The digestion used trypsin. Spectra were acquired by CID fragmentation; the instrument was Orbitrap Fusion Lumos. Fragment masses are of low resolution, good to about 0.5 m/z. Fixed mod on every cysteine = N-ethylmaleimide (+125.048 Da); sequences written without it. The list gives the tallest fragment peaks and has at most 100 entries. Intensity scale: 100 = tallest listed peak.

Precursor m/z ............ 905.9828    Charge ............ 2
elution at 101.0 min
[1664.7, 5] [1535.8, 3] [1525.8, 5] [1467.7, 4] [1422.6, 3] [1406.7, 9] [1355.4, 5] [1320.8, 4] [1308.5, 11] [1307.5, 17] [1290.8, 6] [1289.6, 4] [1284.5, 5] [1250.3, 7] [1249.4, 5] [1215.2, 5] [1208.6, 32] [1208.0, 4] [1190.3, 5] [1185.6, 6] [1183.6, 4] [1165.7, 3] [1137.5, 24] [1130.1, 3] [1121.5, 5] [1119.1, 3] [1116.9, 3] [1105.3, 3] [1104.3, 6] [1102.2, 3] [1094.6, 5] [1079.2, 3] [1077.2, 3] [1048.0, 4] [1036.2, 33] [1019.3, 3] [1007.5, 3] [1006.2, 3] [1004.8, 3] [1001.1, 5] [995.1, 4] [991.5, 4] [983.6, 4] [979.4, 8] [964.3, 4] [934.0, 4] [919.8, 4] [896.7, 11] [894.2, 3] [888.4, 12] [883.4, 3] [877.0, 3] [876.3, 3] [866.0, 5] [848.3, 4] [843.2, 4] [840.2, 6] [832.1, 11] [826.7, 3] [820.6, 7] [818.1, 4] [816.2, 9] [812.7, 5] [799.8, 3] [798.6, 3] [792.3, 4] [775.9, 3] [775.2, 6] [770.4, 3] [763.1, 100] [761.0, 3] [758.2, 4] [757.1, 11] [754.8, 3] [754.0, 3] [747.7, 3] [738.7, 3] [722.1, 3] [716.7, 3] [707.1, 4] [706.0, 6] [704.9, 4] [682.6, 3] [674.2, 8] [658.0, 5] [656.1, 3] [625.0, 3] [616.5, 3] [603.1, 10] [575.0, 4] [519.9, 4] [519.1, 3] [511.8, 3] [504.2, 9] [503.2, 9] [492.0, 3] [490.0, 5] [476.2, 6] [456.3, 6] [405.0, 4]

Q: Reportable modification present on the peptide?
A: No reportable modification.

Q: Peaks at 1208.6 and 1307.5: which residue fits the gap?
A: The distance between the peaks is 98.9, which fits the residue mass of valine (V), 99.1.

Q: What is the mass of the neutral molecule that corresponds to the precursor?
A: With 1.00728 as the proton mass, (m/z − 1.00728) × 2 = 1809.951 Da.

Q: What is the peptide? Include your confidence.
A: YGAIVVATGFDTINLEK [confident, 99%]

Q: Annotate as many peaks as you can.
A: 405.0 [b4] | 476.2 [a5] | 503.2 [y4] | 504.2 [b5] | 603.1 [b6] | 674.2 [b7] | 757.1 [b8-H2O] | 758.2 [b8-H2O isotope] | 775.2 [b8] | 832.1 [y7 or b9] | 896.7 [p-H2O++] | 979.4 [y8 or b10] | 1036.2 [y9] | 1137.5 [y10] | 1208.6 [y11] | 1289.6 [y12-H2O] | 1307.5 [y12] | 1406.7 [y13] | 1422.6 [b14] | 1535.8 [b15] | 1664.7 [b16]

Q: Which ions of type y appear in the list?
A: y4, y9, y10, y11, y12 and y13.

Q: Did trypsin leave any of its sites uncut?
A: None were missed.